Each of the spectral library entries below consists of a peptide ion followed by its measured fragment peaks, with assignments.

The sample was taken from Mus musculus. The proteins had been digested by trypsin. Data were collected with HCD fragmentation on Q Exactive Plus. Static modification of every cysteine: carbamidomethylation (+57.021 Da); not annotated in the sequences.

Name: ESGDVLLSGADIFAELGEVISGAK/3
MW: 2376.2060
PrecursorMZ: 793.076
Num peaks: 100
173.092 2 y4-NH3++
185.165 2
187.071 5 AD internal
191.118 5 FA-CO internal
199.071 2 b2-H2O
201.087 8 AE internal
201.123 9 y2-NH3
215.138 3 EL-CO internal
216.098 3 SGA internal
218.151 3 y2
219.112 9 FA internal
229.118 6 DI internal
233.164 2 IF-CO internal
243.133 4 EL internal
244.092 4 GAD internal
258.144 3 y3-NH3
260.086 3 SGD internal
261.159 3 IF internal
275.171 13 y3
286.139 8 GEV internal
300.155 7 ADI internal
325.113 2
329.181 3 LSGA internal
331.125 12 SGAD internal
348.154 6 FAE internal
357.177 4 GADI internal
359.155 3 SGDV internal
362.203 34 y4
371.119 12 b4-H2O
371.226 3 LLSG internal
389.130 5 b4
398.203 2
399.226 3 LGEV internal
416.216 3
426.195 4
442.193 9
443.190 2
444.208 10
447.224 2 ADIF internal
460.204 3 a5
461.240 4 IFAE internal
470.187 14 b5-H2O
472.244 4
473.241 2
475.287 19 y5
484.205 2
488.197 7 b5
502.213 3
528.263 2
529.303 3
539.281 3
556.260 3
557.291 8
573.280 4
574.357 16 y6
583.271 15 b6-H2O
585.329 3
591.276 3
601.281 13 b6
614.314 2
615.299 3
652.822 3
656.356 2
662.310 3
668.358 2
669.350 3
670.390 3
686.374 4 y7-NH3
688.333 2
696.355 10 b7-H2O
703.399 17 y7
714.366 14 b7
742.405 4 y8-H2O
760.419 100 y8
774.395 2
775.396 2
783.389 5 b8-H2O
791.353 3
801.393 5 b8
850.469 2
858.418 2 b9
873.504 33 y9
904.442 4
911.443 2 b10-H2O
929.456 3 b10
984.541 5 y10-H2O
1002.547 21 y10
1026.474 3 b11-H2O
1038.515 2
1044.482 24 b11
1073.582 25 y11
1139.561 4 b12-H2O
1157.567 17 b12
1185.573 3
1220.651 16 y12
1286.620 2 b13-H2O
1288.658 2
1304.635 3 b13
1333.725 2 y13
1375.676 2 b14
Confidence: very strong, 99%

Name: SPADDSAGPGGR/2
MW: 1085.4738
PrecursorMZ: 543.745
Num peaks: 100
84.045 62
84.082 20
86.097 28
87.056 10
88.040 8 immonium D
100.076 5
101.072 6
102.056 37
110.072 25
112.087 5 immonium R-NH3
129.066 68
129.103 28
130.087 7
133.043 6
136.062 12
136.076 30
141.102 12
145.098 13
147.077 17
147.113 11
155.082 9
157.098 57 a2
158.092 8 y1-NH3
169.098 16
173.093 11
175.120 32 y1
185.092 51 b2
195.074 8
212.103 21 GPG internal
222.088 11
223.072 13
226.083 7
232.141 6 y2
238.119 11 b3-H2O
239.114 10
240.098 60
241.080 9
241.104 7
244.166 12
250.119 15
256.129 29 b3
258.109 15
262.152 66
284.125 16 PAD internal
290.081 6
301.187 11
309.120 8
337.115 23
354.142 43
371.158 14 b4
373.184 14
375.202 27
383.204 5
384.230 6
386.216 15 y4
391.195 47
399.153 12 PADD internal
407.201 38
416.721 6
425.725 16
443.237 39 y5
448.719 8
455.159 7
457.724 18
469.692 6
472.182 7
476.250 8
483.295 7
486.184 9 b5
489.205 5
500.233 43 y11++
502.763 6
508.249 7
511.768 23
514.275 24 y6
517.202 11
533.216 6
534.204 9
534.757 10
540.242 7
547.293 8
551.225 100
601.306 50 y7
612.336 19
657.357 11
676.335 20
714.289 49
716.334 43 y8
724.271 10
749.395 14
811.305 18
813.397 12
828.331 80
831.361 62 y9
850.447 10
884.385 5 y10-H2O
902.397 64 y10
914.437 5
939.366 7
967.363 9
Confidence: very strong, 99%